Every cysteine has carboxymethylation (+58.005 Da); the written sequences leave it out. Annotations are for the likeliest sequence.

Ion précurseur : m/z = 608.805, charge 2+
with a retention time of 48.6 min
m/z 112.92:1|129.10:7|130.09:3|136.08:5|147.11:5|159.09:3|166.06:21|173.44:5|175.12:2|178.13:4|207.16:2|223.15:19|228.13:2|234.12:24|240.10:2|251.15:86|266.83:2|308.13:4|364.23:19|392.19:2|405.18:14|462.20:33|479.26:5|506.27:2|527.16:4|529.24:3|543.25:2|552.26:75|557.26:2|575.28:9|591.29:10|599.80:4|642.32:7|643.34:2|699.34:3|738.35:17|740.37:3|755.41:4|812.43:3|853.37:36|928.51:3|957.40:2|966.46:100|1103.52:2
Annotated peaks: y_1 = 147.11, y_2 = 308.13, y_3 = 405.18, y_4 = 462.20, y_5 = 575.28, y_6 = 738.35, y_7 = 853.37, y_8 = 966.46, y_9 = 1103.52, y_9++ = 552.26, b_2 = 251.15, b_3 = 364.23, b_4 = 479.26, b_5 = 642.32, b_6 = 755.41, b_7 = 812.43, y_1-H2O = 129.10, y_1-NH3 = 130.09, a_2 = 223.15, precursor-H2O++ = 599.80, internal HLDY = 529.24, Imm-Y = 136.08
Top candidate: LHLDYIGPCK, probability 99%
Molecular formula: C55H85N13O16S; Calculated monoisotopic mass: 1215.5958 Da; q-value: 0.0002; Protein: SPARC (SPARC, P09486); Stretches of unproven order: none

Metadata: Sample source (organism): Homo sapiens. The sample: strain: adipose-derived mesenchymal stromal cells; material: conditioned medium; treatment: none (resting); extract: proteins retained on 3 kDa filter. Digestion enzyme: trypsin. The instrument used was Orbitrap Fusion.